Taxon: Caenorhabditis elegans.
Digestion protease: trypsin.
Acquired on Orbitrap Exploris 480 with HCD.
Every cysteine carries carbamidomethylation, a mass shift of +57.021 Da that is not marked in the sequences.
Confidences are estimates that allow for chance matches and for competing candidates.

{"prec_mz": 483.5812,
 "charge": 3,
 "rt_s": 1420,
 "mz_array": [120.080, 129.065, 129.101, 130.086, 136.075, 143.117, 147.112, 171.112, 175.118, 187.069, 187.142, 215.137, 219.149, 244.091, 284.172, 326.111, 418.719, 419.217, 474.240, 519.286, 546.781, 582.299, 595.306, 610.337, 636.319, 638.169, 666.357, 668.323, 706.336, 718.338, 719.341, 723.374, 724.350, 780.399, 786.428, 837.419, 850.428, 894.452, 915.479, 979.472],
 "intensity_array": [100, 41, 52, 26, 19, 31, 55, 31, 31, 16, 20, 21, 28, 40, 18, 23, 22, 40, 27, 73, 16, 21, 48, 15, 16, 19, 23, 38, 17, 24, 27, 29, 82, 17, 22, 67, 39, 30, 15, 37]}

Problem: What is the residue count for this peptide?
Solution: The peptide has 13 residues.

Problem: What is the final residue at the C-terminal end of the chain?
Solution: Lysine, K.

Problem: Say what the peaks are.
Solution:
ion	m/z
y1-H2O+	129.101
y1-NH3+	130.086
a2+	143.117
y1+	147.112
b2+	171.112
internal-GDA	244.091
y9++	546.781
y10++	582.299
y12-CH4SO++	636.319
y12++	668.323
y7-CH4SO+	786.428
y7+	850.428
y8-CH4SO+	915.479
y8+	979.472

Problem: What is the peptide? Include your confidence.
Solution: LGDALEGM(+15.99)EELKK
Confidence in the match: 99%
Runners-up: -

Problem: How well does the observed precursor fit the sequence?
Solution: The calculated m/z equals 483.5816; accordingly, the error equals -0.7 ppm.

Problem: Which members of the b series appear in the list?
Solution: b2.

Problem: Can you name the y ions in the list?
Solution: y1, y7, y8, y9, y10 and y12.

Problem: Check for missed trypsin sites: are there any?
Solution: The enzyme failed to cut after K12, giving a count of 1.